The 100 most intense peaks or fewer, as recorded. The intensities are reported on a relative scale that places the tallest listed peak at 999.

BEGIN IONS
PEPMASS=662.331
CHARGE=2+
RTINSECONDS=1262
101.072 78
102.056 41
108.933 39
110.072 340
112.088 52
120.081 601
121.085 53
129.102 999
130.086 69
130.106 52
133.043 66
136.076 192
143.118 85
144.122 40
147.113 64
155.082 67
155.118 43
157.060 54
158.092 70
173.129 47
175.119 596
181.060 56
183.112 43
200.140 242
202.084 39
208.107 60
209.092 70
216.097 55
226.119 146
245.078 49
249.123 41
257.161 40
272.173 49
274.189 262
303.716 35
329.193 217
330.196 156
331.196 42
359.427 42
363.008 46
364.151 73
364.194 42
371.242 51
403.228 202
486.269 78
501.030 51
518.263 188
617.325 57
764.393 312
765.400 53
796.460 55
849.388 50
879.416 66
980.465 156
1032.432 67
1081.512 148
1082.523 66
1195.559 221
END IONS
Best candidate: KNTTDFVDEVR (very strong)
Calculated mass: 1322.6466 Da; Matched intensity: 48%; From protein: Ribonuclease P protein subunit p38 (RPP38, P78345); Protein positions: 184-194; Species: Homo sapiens; Order not fixed by the main ion series: none
Assignments:
102.056  E immonium
112.088  R-NH3 immonium
120.081  F immonium
121.085  F immonium M+1
158.092  y1-NH3
175.119  y1
216.097  internal-NT
226.119  b2-NH3
245.078  internal-DE
257.161  y2-NH3
274.189  y2
364.151  internal-TDF
403.228  y3
518.263  y4
617.325  y5
764.393  y6
765.400  y6 M+1
879.416  y7
980.465  y8
1081.512  y9
1082.523  y9 M+1
1195.559  y10

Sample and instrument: Sample from Homo sapiens. The sample: strain: primary human umbilical vein endothelial cells (HUVEC); material: cells; extract: nuclear protein fraction; treatment: untreated control; method: Q Exactive, data-dependent label-free. The digesting enzyme was trypsin. Fragmentation used: HCD.